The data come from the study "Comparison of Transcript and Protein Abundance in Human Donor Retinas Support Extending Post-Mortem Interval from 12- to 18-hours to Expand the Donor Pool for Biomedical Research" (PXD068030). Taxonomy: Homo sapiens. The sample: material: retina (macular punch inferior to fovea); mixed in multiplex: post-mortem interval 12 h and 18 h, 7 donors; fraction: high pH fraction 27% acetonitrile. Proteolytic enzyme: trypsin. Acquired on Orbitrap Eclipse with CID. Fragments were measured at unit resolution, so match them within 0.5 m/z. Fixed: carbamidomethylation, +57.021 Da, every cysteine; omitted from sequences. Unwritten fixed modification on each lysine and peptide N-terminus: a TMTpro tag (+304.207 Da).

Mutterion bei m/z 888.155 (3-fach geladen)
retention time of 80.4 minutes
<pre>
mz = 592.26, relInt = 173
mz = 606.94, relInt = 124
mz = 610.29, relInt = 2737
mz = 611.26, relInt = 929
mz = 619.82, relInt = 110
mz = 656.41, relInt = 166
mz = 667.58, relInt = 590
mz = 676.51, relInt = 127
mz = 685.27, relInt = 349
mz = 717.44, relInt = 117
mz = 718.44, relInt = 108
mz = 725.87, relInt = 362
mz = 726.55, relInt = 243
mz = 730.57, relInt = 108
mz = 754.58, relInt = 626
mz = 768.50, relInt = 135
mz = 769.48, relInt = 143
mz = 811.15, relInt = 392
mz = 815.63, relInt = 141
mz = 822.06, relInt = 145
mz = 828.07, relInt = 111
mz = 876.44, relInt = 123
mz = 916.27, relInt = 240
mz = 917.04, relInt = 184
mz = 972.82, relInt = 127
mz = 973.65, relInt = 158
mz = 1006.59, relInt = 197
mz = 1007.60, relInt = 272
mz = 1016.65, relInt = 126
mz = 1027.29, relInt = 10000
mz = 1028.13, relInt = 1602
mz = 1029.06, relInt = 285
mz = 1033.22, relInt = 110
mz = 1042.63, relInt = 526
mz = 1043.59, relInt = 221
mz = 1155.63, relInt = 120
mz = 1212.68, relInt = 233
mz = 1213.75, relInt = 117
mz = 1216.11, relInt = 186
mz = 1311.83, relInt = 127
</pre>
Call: EASM[+15.9949]EGIVTIVGLKPETTY
ID confidence: 90%
Next best: none
Modifications: oxidation on M4
Calculated monoisotopic mass: 2661.4432 Da
Bonds covered: 3 of 18
Protein match: Neural cell adhesion molecule 1 (NCAM1, P13591)
Location: 564-582
Peptide ends: one end was not made by the enzyme
Order not fixed by the main ion series: E1-V11, G12-L13, P15-Y19
Labelled peaks: [(610.29, "y5"), (611.26, "y5 M+1"), (667.58, "b10-H2O++"), (725.87, "b11++"), (811.15, "b13++"), (1027.29, "b14++"), (1042.63, "y6"), (1043.59, "y6 M+1"), (1212.68, "y8"), (1213.75, "y8 M+1")]